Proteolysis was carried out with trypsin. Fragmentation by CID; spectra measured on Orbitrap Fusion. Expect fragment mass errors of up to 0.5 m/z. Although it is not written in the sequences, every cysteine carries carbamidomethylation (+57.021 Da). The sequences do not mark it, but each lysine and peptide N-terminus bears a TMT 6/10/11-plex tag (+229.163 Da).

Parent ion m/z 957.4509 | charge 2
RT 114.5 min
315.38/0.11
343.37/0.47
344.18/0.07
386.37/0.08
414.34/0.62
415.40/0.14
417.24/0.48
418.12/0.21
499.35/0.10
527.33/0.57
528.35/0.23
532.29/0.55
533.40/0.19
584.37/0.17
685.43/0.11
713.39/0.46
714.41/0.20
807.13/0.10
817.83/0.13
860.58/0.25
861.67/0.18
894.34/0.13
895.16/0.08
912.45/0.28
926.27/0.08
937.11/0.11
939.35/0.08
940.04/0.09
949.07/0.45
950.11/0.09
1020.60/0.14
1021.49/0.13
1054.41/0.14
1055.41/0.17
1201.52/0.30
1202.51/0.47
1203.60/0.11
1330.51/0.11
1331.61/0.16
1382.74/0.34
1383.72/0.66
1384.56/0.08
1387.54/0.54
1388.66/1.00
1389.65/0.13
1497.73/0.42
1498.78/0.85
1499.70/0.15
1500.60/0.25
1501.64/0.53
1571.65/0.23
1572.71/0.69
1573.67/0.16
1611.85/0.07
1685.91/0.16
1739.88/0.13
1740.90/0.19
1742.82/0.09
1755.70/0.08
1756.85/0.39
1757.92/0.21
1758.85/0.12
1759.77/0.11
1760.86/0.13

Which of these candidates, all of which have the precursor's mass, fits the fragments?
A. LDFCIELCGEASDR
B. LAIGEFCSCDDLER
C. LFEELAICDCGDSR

Select B (LAIGEFCSCDDLER). Ion types: b and y; matched: 3 for A, 20 for B and 5 for C.

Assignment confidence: secure, 99%
Ions assigned: y3 at 417.24, y4 at 532.29, y7 at 894.34, y8 at 1054.41, y9 at 1201.52, y10 at 1330.51, y11 at 1387.54, y12 at 1500.60, y13 at 1571.65, b1 at 343.37, b2 at 414.34, b3 at 527.33, b4 at 584.37, b5 at 713.39, b6 at 860.58, b7 at 1020.60, b10 at 1382.74, b11 at 1497.73, b13 at 1739.88, a1 at 315.38, a2 at 386.37, a3 at 499.35, a5 at 685.43, b2 M+1 at 415.40, b3 M+1 at 528.35, y4 M+1 at 533.40, b5 M+1 at 714.41, y7 M+1 at 895.16